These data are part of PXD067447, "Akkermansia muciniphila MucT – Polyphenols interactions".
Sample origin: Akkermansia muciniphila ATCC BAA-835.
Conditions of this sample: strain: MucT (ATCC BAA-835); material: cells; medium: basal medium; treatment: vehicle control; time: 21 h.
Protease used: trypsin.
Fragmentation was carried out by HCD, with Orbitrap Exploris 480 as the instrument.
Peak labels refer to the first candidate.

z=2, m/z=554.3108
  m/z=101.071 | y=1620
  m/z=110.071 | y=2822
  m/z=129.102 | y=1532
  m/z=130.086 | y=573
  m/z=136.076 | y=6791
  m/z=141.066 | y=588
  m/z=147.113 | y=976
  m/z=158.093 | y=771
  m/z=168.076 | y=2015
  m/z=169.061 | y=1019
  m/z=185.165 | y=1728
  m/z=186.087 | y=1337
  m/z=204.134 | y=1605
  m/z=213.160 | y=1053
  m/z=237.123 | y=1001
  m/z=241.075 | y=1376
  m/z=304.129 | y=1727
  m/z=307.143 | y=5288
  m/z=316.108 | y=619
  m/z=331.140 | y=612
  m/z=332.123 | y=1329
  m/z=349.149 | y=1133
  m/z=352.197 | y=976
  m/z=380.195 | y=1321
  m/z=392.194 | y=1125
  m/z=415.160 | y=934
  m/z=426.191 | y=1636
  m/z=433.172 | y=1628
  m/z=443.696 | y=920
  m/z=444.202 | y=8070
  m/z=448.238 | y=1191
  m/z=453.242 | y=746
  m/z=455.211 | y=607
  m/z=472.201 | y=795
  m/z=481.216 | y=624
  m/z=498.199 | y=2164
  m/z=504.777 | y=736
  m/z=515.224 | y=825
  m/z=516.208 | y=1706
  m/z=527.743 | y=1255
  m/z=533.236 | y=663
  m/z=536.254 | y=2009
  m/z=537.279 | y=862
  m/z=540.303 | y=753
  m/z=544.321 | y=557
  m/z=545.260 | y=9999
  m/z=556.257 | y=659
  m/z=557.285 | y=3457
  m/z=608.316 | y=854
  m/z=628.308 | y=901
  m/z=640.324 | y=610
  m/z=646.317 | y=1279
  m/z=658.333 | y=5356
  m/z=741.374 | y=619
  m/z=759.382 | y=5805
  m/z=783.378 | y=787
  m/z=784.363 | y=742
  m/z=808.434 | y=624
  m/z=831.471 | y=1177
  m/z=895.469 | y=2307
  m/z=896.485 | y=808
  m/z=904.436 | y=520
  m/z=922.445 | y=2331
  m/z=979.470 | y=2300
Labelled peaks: 537.28 -> y4+; 608.32 -> y5+ +A; 808.43 -> y7+ +SL; 895.47 -> y8+ +S; 448.24 -> y8++; 504.78 -> y9++ +L; 213.16 -> b2+ +VL; 158.09 -> y1-NH3+; 544.32 -> y5-CH4SO+; 352.20 -> y6-H2O++; 831.47 -> y8-CH4SO+; 185.17 -> a2+
Matches:
1) VLSSLASM(ox)KR, probability 90%
PTMs: oxidation on M8; Calculated mass: 1106.6118 Da; Precursor error: -4.3 ppm; Share of listed intensity explained: 12%; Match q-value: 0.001; Source protein: Large ribosomal subunit protein bL36 (rpmJ, B2ULH4); Protein positions: 93-102; Taxon: Akkermansia muciniphila
Apparently also in the isolation window: QGYTTIHCGK, 2+, precursor 554.27. Ions: 147.11 -> y1+; 186.09 -> b2+; 204.13 -> y2+; 307.14 -> y3+; 349.15 -> b3+; 444.20 -> y4+; 557.29 -> y5+; 658.33 -> y6+; 759.38 -> y7+; 922.45 -> y8+; 979.47 -> y9+